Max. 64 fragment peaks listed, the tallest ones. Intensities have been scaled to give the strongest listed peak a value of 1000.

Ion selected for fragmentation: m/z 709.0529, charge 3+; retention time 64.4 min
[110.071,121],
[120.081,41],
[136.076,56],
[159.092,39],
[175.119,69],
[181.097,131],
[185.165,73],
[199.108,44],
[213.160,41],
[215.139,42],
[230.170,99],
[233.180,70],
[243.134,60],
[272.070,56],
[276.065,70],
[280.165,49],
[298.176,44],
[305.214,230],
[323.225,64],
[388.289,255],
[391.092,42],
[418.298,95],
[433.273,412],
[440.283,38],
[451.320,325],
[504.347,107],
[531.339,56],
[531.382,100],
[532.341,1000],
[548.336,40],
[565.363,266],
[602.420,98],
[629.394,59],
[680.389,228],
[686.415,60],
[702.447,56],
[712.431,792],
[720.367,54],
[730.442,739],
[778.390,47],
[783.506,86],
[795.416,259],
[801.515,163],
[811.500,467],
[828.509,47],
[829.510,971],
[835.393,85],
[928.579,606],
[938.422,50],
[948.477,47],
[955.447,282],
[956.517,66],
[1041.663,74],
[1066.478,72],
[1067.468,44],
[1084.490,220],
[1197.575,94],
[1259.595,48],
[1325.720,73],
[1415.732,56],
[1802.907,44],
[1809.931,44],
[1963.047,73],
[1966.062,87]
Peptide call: (+304.21)-QVPTVVIEC(+57.02)DDNK(+304.21) 99%
Chemical formula: C79[13C]14H155N19[15N]4O30S
Monoisotopic mass: 2124.1382 Da
Precursor error: -0.6 ppm
Intensity explained: 79%
Cleavages seen: 12 of 12
Source protein: Phosphatase and actin regulator 1 (Phactr1, P62024)
Residues: 364-376
Protein's organism: Rattus norvegicus
Observed mass: 2124.137 Da
Residues whose order the peaks leave open: none
Fragment matches: internal PT-H2O at 181.097; internal VI-CO at 185.165; internal PT at 199.108; internal VI at 213.160; internal IE-CO at 215.139; internal IE at 243.134; internal C(+57.02)D at 276.065; internal VPT-H2O at 280.165; internal VPT at 298.176; intact tag at 305.214; internal C(+57.02)DD at 391.092; b1 at 433.273; y1 at 451.320; a2 at 504.347; b2 at 532.341; y2-NH3 at 548.336; y2 at 565.363; b3 at 629.394; y3 at 680.389; a4 at 702.447; b4-H2O at 712.431; b4 at 730.442; y4-NH3 at 778.390; y4 at 795.416; a5 at 801.515; b5-H2O at 811.500; b5 at 829.510; b6 at 928.579; y5-NH3 at 938.422; y5 at 955.447; b7 at 1041.663; y6-H2O at 1066.478; y6-NH3 at 1067.468; y6 at 1084.490; y7 at 1197.575

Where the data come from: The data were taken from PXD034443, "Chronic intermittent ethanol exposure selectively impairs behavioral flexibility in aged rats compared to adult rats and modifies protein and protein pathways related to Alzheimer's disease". This sample is of Rattus norvegicus origin. Enzymatic digestion was performed using trypsin. Mass spectrometer: Q Exactive HF.